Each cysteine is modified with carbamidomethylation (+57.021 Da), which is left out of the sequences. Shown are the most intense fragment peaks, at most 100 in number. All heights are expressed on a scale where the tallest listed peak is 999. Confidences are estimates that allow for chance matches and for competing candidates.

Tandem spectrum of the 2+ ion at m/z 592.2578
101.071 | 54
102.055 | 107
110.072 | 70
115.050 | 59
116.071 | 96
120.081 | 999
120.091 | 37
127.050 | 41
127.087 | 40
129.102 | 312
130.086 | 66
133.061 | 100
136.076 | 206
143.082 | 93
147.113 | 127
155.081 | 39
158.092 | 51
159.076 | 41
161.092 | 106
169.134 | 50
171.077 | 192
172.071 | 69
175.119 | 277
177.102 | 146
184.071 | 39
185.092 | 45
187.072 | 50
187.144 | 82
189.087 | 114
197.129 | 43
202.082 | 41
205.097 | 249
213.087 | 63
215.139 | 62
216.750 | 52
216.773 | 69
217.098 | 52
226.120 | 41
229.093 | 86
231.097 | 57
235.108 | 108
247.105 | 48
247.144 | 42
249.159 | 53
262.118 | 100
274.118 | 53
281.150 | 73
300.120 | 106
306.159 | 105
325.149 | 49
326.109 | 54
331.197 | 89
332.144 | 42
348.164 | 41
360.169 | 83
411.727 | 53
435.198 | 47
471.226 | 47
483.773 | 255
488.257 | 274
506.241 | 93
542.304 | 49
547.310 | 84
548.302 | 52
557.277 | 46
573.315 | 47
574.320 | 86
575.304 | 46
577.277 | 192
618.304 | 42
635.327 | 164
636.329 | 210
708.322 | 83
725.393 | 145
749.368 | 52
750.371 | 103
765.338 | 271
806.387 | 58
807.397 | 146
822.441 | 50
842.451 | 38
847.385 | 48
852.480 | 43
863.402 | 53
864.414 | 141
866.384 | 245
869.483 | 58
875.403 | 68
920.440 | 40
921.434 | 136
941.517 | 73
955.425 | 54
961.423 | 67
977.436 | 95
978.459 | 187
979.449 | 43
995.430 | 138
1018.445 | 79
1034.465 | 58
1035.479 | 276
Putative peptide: STETGMAAEMR (99%)
PTMs: none; Calculated monoisotopic mass: 1182.5009 Da; Mass error: +0.1 ppm; Intensity explained: 21%; Backbone bonds with an ion: 9 of 10; Taxon: Homo sapiens; Measured neutral mass: 1182.501 Da; Stretches of unproven order: S1-T2
Identified fragments: immonium E at 102.055; y1-NH3+ at 158.092; a2+ at 161.092; b2-H2O+ at 171.077; y1+ at 175.119; b2+ at 189.087; b3-H2O+ at 300.120; y2+ at 306.159; int. TET at 332.144; y3+ at 435.198; y4+ at 506.241; y5+ at 577.277; y6+ at 708.322; y7+ at 765.338; y8+ at 866.384; y9+ at 995.430

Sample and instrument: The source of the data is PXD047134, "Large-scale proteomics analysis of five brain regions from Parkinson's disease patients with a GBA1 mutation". The sample under study is from Homo sapiens. Experimental condition: material: brain tissue; clinical group: idiopathic Parkinson's disease. Protease for the digest: trypsin. Instrument: Q Exactive HF (fragmentation by HCD).